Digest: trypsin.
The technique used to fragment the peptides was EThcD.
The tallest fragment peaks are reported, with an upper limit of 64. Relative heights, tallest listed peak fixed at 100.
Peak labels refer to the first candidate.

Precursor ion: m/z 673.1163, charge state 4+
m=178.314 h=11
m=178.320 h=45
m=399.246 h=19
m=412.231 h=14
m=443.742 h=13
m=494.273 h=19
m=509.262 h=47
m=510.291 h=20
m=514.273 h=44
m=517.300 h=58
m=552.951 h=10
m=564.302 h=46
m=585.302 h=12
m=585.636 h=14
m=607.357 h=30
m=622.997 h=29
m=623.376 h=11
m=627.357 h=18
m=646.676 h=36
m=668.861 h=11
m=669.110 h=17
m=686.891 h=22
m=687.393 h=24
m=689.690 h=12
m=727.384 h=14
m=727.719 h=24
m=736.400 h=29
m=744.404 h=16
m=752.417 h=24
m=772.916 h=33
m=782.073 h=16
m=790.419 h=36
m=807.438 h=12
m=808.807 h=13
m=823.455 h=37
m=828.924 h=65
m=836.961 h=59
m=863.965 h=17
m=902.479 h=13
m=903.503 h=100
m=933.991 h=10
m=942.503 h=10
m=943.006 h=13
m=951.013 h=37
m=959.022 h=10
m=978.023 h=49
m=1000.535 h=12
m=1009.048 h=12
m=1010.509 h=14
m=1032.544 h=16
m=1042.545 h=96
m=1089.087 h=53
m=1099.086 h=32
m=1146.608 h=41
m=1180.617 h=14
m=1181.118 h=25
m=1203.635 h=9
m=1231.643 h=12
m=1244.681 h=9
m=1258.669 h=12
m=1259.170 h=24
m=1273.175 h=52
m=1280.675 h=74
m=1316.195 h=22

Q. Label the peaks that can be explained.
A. 510.291 y4; 623.376 y5; 752.417 y6; 823.455 y7; 412.231 y7²⁺; 517.300 y9²⁺; 836.961 y15²⁺; 902.479 y16²⁺; 959.022 y17²⁺; 494.273 z4; 607.357 z5; 736.400 z6; 807.438 z7; 1146.608 z10; 1203.635 z11; 951.013 z17²⁺; 1032.544 z18²⁺; 1089.087 z19²⁺; 1273.175 z22²⁺; 443.742 b7²⁺; 509.262 b8²⁺; 828.924 b14²⁺; 552.951 b14³⁺; 585.302 b15³⁺; 933.991 b16²⁺; 622.997 b16³⁺; 646.676 b17³⁺; 689.690 b18³⁺; 727.384 b19³⁺; 399.246 c3; 514.273 c4; 627.357 c5; 790.419 c6; 903.503 c7; 1244.681 c10; 686.891 c11²⁺; 744.404 c12²⁺; 772.916 c13²⁺; 942.503 c16²⁺; 978.023 c17²⁺; 1042.545 c18²⁺; 1099.086 c19²⁺; 1180.617 c20²⁺; 1280.675 c22²⁺; 668.861 precursor-NH3⁴⁺; 585.636 b15³⁺ iso1; 669.110 precursor-NH3⁴⁺ iso1; 687.393 c11²⁺ iso1; 727.719 b19³⁺ iso1; 943.006 c16²⁺ iso1; 1181.118 c20²⁺ iso1

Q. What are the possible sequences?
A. {"QRPDLYLMPLKDGEPLAELYTVK": 0.90}

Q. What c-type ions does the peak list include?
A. c3, c4, c5, c6, c7, c10, c11, c12, c13, c16, c17, c18, c19, c20 and c22.

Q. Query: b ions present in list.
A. b7, b8, b14, b15, b16, b17, b18 and b19.

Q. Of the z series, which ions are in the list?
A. z4, z5, z6, z7, z10, z11, z17, z18, z19 and z22.